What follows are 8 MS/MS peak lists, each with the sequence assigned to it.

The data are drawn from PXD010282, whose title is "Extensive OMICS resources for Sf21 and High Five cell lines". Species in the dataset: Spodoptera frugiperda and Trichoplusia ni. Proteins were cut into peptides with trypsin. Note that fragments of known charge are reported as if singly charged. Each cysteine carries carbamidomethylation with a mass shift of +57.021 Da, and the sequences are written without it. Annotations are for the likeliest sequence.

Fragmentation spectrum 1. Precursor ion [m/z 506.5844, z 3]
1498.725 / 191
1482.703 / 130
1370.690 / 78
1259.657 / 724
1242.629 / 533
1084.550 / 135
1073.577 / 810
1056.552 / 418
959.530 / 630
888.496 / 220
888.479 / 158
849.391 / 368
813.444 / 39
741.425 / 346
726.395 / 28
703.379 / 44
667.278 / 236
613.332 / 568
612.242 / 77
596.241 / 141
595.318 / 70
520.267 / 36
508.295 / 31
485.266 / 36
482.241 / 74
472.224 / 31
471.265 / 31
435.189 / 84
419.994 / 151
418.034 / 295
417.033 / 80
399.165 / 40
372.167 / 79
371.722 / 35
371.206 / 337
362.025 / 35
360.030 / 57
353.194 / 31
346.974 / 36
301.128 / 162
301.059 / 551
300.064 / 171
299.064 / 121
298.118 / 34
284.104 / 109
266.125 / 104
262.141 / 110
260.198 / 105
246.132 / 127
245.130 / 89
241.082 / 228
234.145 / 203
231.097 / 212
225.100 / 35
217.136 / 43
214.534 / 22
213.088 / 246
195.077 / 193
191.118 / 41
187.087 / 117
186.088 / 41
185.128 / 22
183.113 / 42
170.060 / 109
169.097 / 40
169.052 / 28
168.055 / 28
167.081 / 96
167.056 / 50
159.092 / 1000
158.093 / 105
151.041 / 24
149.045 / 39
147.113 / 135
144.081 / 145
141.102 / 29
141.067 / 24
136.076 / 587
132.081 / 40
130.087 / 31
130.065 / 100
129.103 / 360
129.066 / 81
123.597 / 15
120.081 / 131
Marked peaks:
y1 147.11
y2 234.15
y3 371.21
y5 613.33
y6 741.43
y7 888.50
y8 959.53
y9 1073.58
y10 1259.66
y1-H2O 129.10
y1-NH3 130.09
y3-H2O 353.19
y4-H2O 482.24
y5-H2O 595.32
y8-H2O(2+) 471.27
y9-NH3 1056.55
y10-NH3 1242.63
y11-H2O 1370.69
b2-H2O 241.08
b5-H2O 612.24
a2 231.10
int. NA-CO 158.09
int. NA 186.09
int. HS 225.10
int. WN 301.13
int. WNA 372.17
immonium F 120.08
immonium W 159.09
Hits:
1) EEWNAFKLEHSK	0.99
Elemental formula: C69H100N18O21
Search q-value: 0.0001
Protein match: Cathepsin L-like (LOC113506377, A0A7E5WWZ6)
Location: 25-36

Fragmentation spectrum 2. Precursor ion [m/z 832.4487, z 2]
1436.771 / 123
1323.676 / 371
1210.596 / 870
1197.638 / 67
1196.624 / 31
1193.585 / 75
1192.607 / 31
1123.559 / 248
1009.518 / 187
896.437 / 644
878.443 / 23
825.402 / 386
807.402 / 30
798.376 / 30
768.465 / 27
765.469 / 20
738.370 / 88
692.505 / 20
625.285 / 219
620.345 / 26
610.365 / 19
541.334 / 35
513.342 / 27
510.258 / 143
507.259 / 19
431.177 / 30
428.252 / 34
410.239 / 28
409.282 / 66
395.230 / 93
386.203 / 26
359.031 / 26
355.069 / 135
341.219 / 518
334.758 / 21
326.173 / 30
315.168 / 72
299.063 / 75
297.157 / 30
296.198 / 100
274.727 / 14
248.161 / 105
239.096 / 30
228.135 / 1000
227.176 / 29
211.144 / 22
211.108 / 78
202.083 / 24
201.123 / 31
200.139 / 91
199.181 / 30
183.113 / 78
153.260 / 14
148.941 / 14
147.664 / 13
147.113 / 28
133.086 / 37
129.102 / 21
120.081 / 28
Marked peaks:
y1 147.11
y2 248.16
y3 395.23
y4 510.26
y5 625.29
y6 738.37
y7 825.40
y8 896.44
y9 1009.52
y10 1123.56
y11 1210.60
y12 1323.68
y13 1436.77
b2 228.14
b3 341.22
b5 541.33
b7 768.47
y1-H2O 129.10
y11-NH3 1193.59
b2-NH3 211.11
a2 200.14
a5 513.34
int. LS-H2O 183.11
int. LL-CO 199.18
int. LS 201.12
int. SN 202.08
int. LL 227.18
int. LSN-H2O 297.16
int. LSN 315.17
int. SNLA 386.20
int. NLLS 428.25
int. SIDD 431.18
immonium F 120.08
Hits:
1) LNLLSNLASIDDFTK	0.99
Elemental formula: C74H122N18O25
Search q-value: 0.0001
Protein match: MMS19 nucleotide excision repair protein (LOC113505769, A0A7E5WW46)
Location: 528-542

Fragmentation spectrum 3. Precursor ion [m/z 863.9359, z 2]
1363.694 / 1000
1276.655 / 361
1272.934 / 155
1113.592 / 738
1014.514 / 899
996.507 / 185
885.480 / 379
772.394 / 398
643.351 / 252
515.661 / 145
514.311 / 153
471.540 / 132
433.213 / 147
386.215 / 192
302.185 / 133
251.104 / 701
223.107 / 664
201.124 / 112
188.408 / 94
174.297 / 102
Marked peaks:
y3 386.22
y4 514.31
y5 643.35
y6 772.39
y7 885.48
y8 1014.51
y9 1113.59
y10 1276.66
y11 1363.69
b2 251.10
y8-H2O 996.51
b4-H2O 433.21
a2 223.11
int. IS 201.12
Hits:
1) SYISYVEIEEKPNR	0.99
Elemental formula: C77H119N19O26
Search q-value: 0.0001
Protein match: 2-(3-amino-3-carboxypropyl)histidine synthase subunit 2 (LOC113496665, A0A7E5VTW6)
Location: 173-186

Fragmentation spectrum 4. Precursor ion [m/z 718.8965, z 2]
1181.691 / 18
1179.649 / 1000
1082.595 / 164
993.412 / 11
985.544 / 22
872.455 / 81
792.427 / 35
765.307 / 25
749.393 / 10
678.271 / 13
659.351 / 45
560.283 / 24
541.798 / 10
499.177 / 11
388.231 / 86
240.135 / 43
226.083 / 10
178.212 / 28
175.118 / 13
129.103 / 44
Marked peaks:
y1 175.12
y4 388.23
y6 560.28
y7 659.35
y9 872.46
y10 985.54
y11 1082.60
y11(2+) 541.80
y12 1179.65
b2-H2O 240.14
Hits:
1) EKPPINVVGDVGGR	0.99
Elemental formula: C62H105N19O20
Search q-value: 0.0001

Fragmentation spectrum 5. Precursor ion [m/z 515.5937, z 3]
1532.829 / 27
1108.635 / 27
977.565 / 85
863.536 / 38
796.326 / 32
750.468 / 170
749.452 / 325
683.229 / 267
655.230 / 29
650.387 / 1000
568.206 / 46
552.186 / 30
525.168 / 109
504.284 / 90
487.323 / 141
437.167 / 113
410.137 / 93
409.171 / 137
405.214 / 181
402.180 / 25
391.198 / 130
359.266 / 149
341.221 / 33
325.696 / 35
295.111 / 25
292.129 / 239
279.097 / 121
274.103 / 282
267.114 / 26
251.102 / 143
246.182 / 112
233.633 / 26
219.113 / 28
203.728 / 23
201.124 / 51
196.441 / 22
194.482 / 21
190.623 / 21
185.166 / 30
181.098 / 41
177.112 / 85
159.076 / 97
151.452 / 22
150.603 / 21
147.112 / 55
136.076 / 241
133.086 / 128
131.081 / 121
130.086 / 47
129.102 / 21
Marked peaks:
y1 147.11
y2 246.18
y3 359.27
y4 487.32
y5 650.39
y5(2+) 325.70
y6 749.45
y8 977.57
b2 159.08
b3 274.10
b4 437.17
b5 568.21
b6 683.23
b7 796.33
y1-H2O 129.10
y1-NH3 130.09
a2 131.08
a4 409.17
int. DY-CO 251.10
int. YM-CO 267.11
int. DY 279.10
int. YQ 292.13
int. YM 295.11
int. QIV 341.22
int. VYQ 391.20
int. YQI 405.21
int. DYM 410.14
int. IVYQ 504.28
int. DYMD 525.17
immonium Y 136.08
Hits:
1) SADYMDIVYQIVK	0.99
Elemental formula: C70H109N15O22S
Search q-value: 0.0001
Protein match: procollagen-lysine 5-dioxygenase (LOC113495745, A0A7E5VQ53)
Location: 456-468

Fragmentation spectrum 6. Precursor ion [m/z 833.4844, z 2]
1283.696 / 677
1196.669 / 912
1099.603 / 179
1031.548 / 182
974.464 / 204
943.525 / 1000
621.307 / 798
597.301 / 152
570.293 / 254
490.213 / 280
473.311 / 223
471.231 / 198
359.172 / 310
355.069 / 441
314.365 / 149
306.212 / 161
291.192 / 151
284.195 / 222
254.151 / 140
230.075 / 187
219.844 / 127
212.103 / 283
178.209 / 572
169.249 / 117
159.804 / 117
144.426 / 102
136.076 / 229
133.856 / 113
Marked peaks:
y4 473.31
y8 943.53
y10 1099.60
y11 1196.67
y12 1283.70
b3 284.20
int. PMEIV 570.29
Hits:
1) IGIVSPGVPMEIVLNK	0.90
Elemental formula: C76H132N18O21S
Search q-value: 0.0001
Protein match: Hypoxia up-regulated protein 1 (LOC113508064, A0A7E5X2D5)
Location: 41-56

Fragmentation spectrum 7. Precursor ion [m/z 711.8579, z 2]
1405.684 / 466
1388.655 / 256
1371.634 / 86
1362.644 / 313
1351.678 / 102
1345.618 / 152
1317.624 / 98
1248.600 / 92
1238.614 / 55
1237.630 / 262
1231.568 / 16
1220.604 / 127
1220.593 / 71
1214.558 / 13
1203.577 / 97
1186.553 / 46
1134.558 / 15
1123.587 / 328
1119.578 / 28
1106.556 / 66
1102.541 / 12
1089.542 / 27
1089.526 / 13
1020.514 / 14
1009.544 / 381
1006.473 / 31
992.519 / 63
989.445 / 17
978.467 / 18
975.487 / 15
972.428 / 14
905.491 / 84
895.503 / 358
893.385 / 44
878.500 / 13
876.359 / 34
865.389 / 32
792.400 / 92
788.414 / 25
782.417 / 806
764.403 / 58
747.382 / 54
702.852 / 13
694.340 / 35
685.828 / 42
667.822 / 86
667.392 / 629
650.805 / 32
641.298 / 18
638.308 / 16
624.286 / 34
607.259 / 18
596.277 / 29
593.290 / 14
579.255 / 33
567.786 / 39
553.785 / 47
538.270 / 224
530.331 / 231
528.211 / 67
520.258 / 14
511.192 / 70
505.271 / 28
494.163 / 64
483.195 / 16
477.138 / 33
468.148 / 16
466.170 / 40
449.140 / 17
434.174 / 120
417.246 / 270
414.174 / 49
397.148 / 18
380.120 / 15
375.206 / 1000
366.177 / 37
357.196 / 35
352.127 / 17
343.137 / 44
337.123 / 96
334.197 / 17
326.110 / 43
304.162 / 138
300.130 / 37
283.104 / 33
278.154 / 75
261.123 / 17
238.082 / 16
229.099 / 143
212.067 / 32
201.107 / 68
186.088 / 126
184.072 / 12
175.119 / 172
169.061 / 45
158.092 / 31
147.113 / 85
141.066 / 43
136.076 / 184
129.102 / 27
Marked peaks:
y1 175.12
y2 304.16
y3 417.25
y4 530.33
y5 667.39
y6 782.42
y7 895.50
y8 1009.54
y8(2+) 505.27
y9 1123.59
y10 1237.63
y11 1351.68
b2 186.09
b3 300.13
b4 414.17
b6 641.30
b8 893.39
b9 1006.47
b11 1248.60
y6-H2O 764.40
y8-NH3 992.52
y9-NH3 1106.56
y9-NH3(2+) 553.79
y10-NH3 1220.60
y11-NH3(2+) 667.82
b2-NH3 169.06
b3-NH3 283.10
b4-NH3 397.15
b5-NH3 511.19
b8-NH3 876.36
b9-NH3 989.45
b11-NH3 1231.57
a2 158.09
a8 865.39
precursor-H2O(2+) 702.85
int. NNN 343.14
int. IDH 366.18
Hits:
1) ANNNNIDHLLER	0.99
Elemental formula: C58H95N21O21
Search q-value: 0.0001

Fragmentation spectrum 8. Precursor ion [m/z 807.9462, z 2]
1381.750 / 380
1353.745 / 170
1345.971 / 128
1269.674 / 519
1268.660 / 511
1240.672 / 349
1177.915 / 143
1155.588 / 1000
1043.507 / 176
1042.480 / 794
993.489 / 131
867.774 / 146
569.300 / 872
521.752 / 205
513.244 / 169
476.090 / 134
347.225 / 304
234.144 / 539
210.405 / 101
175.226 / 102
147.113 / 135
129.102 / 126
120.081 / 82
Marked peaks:
y1 147.11
y2 234.14
y3 347.23
b5 569.30
b9 1042.48
b9(2+) 521.75
b10 1155.59
b11 1268.66
b12 1381.75
y1-H2O 129.10
y11-H2O 1240.67
b9-NH3(2+) 513.24
a12 1353.75
immonium F 120.08
b11 iso1 1269.67
Hits:
1) SLRPDPNFDLLISK	0.90
Elemental formula: C73H119N19O22
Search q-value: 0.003